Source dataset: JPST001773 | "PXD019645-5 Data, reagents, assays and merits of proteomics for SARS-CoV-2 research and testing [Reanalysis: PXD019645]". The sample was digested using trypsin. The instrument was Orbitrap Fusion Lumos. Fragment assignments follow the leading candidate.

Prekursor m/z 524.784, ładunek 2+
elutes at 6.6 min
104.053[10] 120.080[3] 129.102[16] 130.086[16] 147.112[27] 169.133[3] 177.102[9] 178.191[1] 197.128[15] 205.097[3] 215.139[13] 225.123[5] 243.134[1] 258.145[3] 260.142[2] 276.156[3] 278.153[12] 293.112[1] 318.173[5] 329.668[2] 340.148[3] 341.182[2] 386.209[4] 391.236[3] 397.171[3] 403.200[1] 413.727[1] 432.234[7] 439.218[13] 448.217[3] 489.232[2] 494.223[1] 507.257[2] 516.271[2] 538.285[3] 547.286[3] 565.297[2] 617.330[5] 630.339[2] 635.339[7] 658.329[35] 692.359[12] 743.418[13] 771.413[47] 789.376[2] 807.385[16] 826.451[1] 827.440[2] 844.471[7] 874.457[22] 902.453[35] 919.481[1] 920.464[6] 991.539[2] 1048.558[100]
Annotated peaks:
147.112: y1 +K
278.153: y2 +M
391.236: y3 +L
617.330: y5 +PE
844.471: y7 +AR
991.539: y8 +F
205.097: b2 +GF
432.234: b4 +AR
658.329: b6 +PE
329.668: b6^2
771.413: b7 +L
386.209: b7^2
902.453: b8 +M
129.102: y1-18
130.086: y1-17
260.142: y2-18
826.451: y7-18
827.440: y7-17
177.102: a2
630.339: a6
743.418: a7
874.457: a8
516.271: p-17^2
1048.558: p
215.139: EL-28 internal
225.123: EL-18 internal
243.134: EL internal
104.053: imm(M)
120.080: imm(F)
Proposed peptide: GFARPELMK
ID confidence: near certain
Not ruled out: none close
Modified residues: none; Formula: C47H77N13O12S; Intensity explained: 78%; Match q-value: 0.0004; Residues the ladder does not order: A3-R4, P5-E6